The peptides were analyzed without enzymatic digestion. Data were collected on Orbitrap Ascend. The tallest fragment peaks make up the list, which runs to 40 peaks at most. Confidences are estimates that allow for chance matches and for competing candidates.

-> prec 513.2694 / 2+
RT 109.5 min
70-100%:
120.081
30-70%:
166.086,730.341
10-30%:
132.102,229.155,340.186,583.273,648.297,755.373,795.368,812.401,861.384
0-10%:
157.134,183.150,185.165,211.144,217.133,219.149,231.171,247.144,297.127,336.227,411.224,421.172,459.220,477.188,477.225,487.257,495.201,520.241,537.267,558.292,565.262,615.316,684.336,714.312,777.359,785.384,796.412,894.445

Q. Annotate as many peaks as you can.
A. F immonium = 120.081, y1 = 132.102, y2 = 231.171, b4 = 421.172, b5 = 520.241, b6 = 648.297, b7-H2O = 777.359, b7 = 795.368, b8 = 894.445

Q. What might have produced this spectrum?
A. FASDVQFVL (99%)
Probably co-isolated: FPIEAGDMF/2 at m/z 513.73, with y1 = 166.086, y2 = 297.127, b4 = 487.257, b5 = 558.292, b6 = 615.316, b7 = 730.341, b8 = 861.384